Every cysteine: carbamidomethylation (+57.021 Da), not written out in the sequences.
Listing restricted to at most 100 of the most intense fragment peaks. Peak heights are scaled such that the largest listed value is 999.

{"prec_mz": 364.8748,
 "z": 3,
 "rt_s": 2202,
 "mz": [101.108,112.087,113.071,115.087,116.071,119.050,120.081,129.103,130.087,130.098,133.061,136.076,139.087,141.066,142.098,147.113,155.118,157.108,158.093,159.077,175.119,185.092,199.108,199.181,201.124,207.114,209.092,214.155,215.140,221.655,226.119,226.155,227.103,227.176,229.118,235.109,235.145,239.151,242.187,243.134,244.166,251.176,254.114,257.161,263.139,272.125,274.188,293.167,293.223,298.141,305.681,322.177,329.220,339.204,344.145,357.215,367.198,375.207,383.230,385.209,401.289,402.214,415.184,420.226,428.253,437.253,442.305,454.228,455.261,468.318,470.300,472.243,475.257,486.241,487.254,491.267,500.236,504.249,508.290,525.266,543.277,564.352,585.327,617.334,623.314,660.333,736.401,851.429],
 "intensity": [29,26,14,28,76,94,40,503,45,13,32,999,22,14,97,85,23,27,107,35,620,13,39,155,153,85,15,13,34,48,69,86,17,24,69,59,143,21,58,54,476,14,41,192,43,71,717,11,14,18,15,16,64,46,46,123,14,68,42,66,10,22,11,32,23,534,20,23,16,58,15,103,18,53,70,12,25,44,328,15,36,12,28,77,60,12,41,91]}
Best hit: LKDLDAYVR
Reliability: 0.99
Modified residues: none
Calculated monoisotopic mass: 1091.5975 Da
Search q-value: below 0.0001
Source protein: Manganese transporter (troA, A0A0B7GTA8)
Protein positions: 174-182
Order not fixed by the main ion series: L1-K2
Annotated peaks:
- 136.076: immonium Y
- 274.188: y2
- 175.119: y1
- 437.253: y3
- 508.290: y4
- 257.161: y2-NH3
- 201.124: internal DL-CO
- 235.145: internal YV-CO
- 357.215: b3
- 158.093: y1-NH3
- 472.243: internal KDLD
- 851.429: y7
- 207.114: internal AY-CO
- 229.118: internal DL
- 329.220: a3
- 623.314: y5
- 235.109: internal AY
- 242.187: b2
- 344.145: internal DLD
- 339.204: b3-H2O
- 263.139: internal YV
- 736.401: y6
- 420.226: y3-NH3
- 101.108: immonium K
- 585.327: b5
- 157.108: y1-H2O
- 112.087: immonium R-NH3
- 442.305: a4
- 470.300: b4
- 491.267: y4-NH3
- 293.167: b5^2+
- 415.184: internal DLDA

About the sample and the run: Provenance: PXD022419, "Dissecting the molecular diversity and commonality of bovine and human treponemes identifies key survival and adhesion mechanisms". Conditions of this sample: material: cell pellet. Proteolysis: trypsin. Acquired on Q Exactive.